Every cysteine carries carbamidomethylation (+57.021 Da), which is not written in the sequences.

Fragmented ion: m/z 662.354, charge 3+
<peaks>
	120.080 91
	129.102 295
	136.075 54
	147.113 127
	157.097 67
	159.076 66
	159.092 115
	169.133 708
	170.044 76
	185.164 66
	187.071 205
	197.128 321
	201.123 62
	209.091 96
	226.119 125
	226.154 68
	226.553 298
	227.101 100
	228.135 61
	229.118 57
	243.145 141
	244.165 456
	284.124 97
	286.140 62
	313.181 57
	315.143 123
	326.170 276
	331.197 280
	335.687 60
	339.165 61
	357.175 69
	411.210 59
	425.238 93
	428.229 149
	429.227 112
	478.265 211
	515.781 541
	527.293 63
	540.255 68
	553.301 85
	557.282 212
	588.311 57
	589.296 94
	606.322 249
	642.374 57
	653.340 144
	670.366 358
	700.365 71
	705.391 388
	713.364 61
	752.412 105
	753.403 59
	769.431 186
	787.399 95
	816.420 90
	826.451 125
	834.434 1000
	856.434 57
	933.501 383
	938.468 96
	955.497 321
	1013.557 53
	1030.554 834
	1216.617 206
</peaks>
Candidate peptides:
1. NKWQLVGEPVEVQFSPK, near certain
Formula: C92H141N23O26 | Monoisotopic mass: 1984.0418 Da | Matched intensity: 92% | Bond coverage: 15 of 16 | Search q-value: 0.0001 | Order not fixed by the main ion series: N1-K2
Peak identities:
120.08	imm F
129.10	y1-H2O
147.11	y1
157.10	y3-H2O++
159.08	internal-GE-CO
159.09	imm W
169.13	internal-PV-CO
187.07	internal-GE
197.13	internal-PV
201.12	internal-VE-CO
209.09	internal-EP-H2O
226.12	b2-NH3
226.15	y2-H2O
227.10	internal-EP
228.14	internal-VQ
229.12	internal-VE
243.15	b2
244.17	y2
284.12	internal-GEP
286.14	internal-VGE
315.14	internal-WQ
326.17	internal-EPV
331.20	y3
335.69	b5++
339.17	internal-EVQ-H2O
357.18	internal-EVQ
411.21	b3-H2O
425.24	internal-PVEV
428.23	internal-WQL
429.23	b3
478.27	y4
515.78	y9++
527.29	internal-WQLV
540.26	b4-NH3
553.30	internal-PVEVQ
557.28	b4
588.31	y5-H2O
589.30	y5-NH3
606.32	y5
642.37	a5
653.34	b5-NH3
670.37	b5
700.37	internal-PVEVQF
705.39	y6
752.41	b6-NH3
769.43	b6
816.42	y7-H2O
826.45	b7
834.43	y7
933.50	y8
938.47	b8-NH3
955.50	b8
1030.55	y9
1216.62	y11

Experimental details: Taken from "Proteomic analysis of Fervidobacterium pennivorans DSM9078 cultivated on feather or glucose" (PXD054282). Taxon: Fervidobacterium pennivorans DSM 9078. Sample details: strain: DSM 9078; genome: CP003260. Proteins were subjected to digestion with trypsin. Instrument = Orbitrap Exploris 480.